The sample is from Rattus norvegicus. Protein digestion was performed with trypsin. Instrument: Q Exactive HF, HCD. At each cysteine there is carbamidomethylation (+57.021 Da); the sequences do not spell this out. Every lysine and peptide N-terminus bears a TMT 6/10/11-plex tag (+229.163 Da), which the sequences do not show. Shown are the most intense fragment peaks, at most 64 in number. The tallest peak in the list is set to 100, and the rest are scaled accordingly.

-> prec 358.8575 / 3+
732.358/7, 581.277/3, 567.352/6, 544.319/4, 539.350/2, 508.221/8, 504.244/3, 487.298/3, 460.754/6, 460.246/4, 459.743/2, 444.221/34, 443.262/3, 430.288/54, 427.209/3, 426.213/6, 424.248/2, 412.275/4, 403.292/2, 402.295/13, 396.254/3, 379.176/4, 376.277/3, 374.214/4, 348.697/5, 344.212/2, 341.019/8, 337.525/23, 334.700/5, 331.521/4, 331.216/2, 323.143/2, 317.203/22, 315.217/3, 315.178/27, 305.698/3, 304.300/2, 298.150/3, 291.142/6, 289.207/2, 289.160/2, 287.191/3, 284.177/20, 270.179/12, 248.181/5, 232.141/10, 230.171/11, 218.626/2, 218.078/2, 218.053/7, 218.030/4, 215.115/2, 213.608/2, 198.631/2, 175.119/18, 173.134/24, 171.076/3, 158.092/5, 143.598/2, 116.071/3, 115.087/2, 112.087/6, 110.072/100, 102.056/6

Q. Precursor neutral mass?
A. 1073.551 Da, where the mass equals 3 times (m/z − 1.00728).

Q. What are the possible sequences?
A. SLHEM(ox)GR
Match probability: 99%
Runners-up: nothing close

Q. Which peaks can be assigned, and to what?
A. 110.072 [immonium H]; 430.288 [b_2]; 444.221 [y_4-CH4SO]; 315.178 [y_3-CH4SO]; 337.525 [parent-CH4SO+++]; 317.203 [b_1]; 284.177 [b_3++]; 175.119 [y_1]; 402.295 [a_2]; 230.171 [whole tag]; 232.141 [y_2]; 508.221 [y_4]; 102.056 [immonium E]; 291.142 [y_5-CH4SO++]; 112.087 [immonium R-NH3]; 567.352 [b_3]; 158.092 [y_1-NH3]; 348.697 [b_4++]; 379.176 [y_3]; 412.275 [b_2-H2O]; 581.277 [y_5-CH4SO]; 323.143 [y_5++]; 215.115 [y_2-NH3]; 539.350 [a_3]; 289.207 [a_1]